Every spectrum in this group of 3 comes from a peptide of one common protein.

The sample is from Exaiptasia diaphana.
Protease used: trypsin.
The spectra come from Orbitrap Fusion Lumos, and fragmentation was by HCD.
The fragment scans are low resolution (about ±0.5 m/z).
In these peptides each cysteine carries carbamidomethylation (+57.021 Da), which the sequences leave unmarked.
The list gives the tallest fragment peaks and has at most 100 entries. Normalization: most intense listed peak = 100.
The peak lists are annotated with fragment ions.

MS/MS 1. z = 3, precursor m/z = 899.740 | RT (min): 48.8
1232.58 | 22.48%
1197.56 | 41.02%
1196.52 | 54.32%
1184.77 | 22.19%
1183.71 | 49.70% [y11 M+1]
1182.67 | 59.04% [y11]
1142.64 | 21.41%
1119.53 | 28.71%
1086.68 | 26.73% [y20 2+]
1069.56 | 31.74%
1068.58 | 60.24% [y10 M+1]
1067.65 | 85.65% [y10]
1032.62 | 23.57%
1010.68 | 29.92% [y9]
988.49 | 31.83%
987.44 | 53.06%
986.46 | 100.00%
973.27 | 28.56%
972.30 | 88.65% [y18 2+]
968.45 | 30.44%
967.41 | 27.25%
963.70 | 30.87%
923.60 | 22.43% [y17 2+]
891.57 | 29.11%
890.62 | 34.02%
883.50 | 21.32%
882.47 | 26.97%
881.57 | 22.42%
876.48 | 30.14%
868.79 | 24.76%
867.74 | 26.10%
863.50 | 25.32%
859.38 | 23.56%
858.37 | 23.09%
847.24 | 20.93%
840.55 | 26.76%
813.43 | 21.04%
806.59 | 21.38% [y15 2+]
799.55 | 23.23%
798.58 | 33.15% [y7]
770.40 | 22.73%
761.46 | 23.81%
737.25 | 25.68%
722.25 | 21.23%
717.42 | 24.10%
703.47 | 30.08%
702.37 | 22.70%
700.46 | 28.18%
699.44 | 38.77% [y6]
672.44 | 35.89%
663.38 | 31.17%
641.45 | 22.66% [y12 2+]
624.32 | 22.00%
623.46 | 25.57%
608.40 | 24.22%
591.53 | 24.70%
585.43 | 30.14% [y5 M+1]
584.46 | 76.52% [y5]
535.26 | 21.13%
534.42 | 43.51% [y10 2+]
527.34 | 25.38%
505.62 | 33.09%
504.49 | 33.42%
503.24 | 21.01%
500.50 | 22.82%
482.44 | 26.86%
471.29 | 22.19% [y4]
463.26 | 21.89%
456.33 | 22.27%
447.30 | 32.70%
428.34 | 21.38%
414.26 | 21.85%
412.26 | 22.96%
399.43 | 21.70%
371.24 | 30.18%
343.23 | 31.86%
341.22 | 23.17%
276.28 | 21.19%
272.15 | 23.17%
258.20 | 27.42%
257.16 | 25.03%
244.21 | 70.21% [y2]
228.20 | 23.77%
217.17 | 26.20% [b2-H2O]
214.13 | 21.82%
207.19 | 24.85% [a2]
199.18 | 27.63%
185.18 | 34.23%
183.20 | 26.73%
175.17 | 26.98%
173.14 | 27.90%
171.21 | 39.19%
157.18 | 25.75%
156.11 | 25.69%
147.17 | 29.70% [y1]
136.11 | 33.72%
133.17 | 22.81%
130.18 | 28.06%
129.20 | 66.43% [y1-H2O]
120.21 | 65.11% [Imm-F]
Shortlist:
* FSSGM(+15.99)DNPSFDTNVDGPDVDLRAPK, 0.99

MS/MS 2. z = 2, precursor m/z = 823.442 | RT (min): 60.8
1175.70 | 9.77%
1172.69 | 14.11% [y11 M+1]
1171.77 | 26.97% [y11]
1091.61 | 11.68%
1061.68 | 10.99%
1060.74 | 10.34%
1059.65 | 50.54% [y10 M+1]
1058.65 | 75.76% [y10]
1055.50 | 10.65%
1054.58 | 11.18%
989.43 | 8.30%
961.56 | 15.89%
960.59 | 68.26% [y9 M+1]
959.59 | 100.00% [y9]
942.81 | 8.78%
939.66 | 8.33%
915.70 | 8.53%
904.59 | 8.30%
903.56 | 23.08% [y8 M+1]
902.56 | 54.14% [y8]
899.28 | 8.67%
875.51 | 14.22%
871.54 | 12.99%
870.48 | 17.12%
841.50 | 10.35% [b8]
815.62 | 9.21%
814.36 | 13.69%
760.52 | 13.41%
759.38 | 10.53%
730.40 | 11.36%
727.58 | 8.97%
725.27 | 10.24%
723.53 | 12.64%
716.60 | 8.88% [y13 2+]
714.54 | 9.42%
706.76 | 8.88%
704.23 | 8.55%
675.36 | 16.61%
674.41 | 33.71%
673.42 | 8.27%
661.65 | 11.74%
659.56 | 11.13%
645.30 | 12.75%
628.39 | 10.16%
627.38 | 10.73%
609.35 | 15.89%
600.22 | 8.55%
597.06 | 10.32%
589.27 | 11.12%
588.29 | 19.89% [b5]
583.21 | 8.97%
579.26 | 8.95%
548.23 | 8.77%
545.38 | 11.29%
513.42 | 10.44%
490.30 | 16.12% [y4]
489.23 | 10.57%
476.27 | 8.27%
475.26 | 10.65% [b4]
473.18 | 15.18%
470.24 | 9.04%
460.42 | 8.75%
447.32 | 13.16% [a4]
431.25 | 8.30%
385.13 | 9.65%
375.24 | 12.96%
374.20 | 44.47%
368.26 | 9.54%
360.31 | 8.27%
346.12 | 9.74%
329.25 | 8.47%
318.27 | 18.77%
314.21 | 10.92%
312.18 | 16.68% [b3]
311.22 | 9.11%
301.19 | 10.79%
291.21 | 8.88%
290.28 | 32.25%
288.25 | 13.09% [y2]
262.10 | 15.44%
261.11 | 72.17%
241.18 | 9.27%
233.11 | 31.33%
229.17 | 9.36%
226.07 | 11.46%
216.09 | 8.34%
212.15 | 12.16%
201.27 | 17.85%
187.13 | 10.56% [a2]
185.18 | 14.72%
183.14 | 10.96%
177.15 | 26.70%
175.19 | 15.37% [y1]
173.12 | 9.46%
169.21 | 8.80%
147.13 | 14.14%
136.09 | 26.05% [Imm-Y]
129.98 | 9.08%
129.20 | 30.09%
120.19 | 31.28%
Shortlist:
* DVPYIVGPTVDTTLR, 0.99

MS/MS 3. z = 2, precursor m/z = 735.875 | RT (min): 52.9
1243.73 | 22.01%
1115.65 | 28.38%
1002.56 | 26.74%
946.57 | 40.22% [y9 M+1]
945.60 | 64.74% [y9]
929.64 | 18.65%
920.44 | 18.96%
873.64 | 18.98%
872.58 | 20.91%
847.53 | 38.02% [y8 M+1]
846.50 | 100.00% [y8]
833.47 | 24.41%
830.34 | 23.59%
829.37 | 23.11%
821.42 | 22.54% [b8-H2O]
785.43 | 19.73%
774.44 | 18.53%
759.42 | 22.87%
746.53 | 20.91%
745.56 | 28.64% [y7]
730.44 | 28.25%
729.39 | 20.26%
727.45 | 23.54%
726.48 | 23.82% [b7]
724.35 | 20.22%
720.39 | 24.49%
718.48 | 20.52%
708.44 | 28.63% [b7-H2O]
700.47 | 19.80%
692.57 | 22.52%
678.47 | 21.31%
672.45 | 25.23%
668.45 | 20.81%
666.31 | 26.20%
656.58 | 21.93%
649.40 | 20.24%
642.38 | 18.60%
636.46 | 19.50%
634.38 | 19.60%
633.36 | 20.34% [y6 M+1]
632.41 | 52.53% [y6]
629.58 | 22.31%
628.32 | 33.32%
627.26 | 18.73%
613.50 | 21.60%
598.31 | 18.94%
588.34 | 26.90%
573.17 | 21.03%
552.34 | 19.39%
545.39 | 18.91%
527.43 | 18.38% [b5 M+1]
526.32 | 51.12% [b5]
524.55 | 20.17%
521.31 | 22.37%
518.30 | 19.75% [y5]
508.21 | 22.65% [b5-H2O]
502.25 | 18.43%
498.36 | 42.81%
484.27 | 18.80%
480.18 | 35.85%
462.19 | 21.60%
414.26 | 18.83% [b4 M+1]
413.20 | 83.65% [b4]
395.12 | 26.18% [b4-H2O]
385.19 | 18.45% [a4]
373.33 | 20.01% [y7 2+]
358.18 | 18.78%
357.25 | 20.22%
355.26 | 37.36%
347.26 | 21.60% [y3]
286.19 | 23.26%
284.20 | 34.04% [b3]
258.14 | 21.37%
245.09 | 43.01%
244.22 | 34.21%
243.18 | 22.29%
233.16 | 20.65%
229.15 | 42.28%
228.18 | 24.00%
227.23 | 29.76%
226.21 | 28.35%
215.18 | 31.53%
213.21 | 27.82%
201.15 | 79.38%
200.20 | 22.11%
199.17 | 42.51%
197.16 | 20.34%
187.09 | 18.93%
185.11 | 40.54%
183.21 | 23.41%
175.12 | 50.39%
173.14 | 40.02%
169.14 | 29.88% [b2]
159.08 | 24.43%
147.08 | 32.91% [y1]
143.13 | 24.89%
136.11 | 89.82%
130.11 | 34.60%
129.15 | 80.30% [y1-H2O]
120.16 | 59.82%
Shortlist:
* (-17.03)-QGDEIVTINGNSIK, 0.99

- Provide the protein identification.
  PDZ domain-containing protein (A0A913X8C2).